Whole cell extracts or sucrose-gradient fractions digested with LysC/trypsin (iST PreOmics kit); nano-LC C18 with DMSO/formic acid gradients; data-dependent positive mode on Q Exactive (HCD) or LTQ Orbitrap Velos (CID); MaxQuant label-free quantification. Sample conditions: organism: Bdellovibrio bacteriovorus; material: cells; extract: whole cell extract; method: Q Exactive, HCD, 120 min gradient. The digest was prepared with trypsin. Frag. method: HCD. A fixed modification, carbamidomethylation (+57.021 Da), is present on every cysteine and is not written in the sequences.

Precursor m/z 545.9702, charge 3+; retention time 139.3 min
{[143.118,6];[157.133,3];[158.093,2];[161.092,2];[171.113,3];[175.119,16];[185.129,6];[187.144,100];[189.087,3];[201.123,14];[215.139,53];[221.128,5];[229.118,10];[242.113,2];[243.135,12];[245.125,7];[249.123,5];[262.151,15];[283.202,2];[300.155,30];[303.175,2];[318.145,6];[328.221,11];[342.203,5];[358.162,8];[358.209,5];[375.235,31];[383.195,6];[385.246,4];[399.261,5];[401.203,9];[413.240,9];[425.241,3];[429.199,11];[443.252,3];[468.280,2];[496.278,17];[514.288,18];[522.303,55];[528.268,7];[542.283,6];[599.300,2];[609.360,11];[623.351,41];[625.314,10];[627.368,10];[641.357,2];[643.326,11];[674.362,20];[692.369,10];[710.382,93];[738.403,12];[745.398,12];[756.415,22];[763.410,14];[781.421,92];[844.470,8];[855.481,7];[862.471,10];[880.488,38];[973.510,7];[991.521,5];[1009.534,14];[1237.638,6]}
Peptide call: TLIADLEVASTFLSR
Certainty: firm, 99%
Elemental formula: C73H122N18O24; Calculated monoisotopic mass: 1634.8879 Da; Precursor mass error: +0.5 ppm; Protein match: Secreted protein (B9G79_15970, A0A1Z3NBY6); Protein's organism: Bdellovibrio bacteriovorus; Stretches of unproven order: T1-L2
Fragment annotation:
{[143.118,6] internal-VA-CO;[157.133,3] internal-IA-CO;[158.093,2] y1-NH3;[161.092,2] internal-ST-CO;[171.113,3] internal-VA;[175.119,16] y1;[185.129,6] internal-IA;[187.144,100] a2;[189.087,3] internal-ST;[201.123,14] internal-LS;[215.139,53] b2;[221.128,5] internal-TF-CO;[229.118,10] internal-DL;[242.113,2] ?;[243.135,12] internal-LE;[245.125,7] y2-NH3;[249.123,5] internal-TF;[262.151,15] y2;[283.202,2] ?;[300.155,30] internal-IAD;[303.175,2] y5-H2O(2+);[318.145,6] ?;[328.221,11] b3;[342.203,5] internal-LEV;[358.162,8] internal-DLE;[358.209,5] y3-NH3;[375.235,31] y3;[383.195,6] ?;[385.246,4] ?;[399.261,5] b4;[401.203,9] ?;[413.240,9] internal-LIAD;[425.241,3] ?;[429.199,11] internal-ADLE;[443.252,3] ?;[468.280,2] ?;[496.278,17] b5-H2O;[514.288,18] b5;[522.303,55] y4;[528.268,7] ?;[542.283,6] ?;[599.300,2] ?;[609.360,11] b6-H2O;[623.351,41] y5;[625.314,10] ?;[627.368,10] b6;[641.357,2] ?;[643.326,11] ?;[674.362,20] ?;[692.369,10] y6-H2O;[710.382,93] y6;[738.403,12] b7-H2O;[745.398,12] ?;[756.415,22] b7;[763.410,14] y7-H2O;[781.421,92] y7;[844.470,8] ?;[855.481,7] b8;[862.471,10] y8-H2O;[880.488,38] y8;[973.510,7] ?;[991.521,5] y9-H2O;[1009.534,14] y9;[1237.638,6] y11}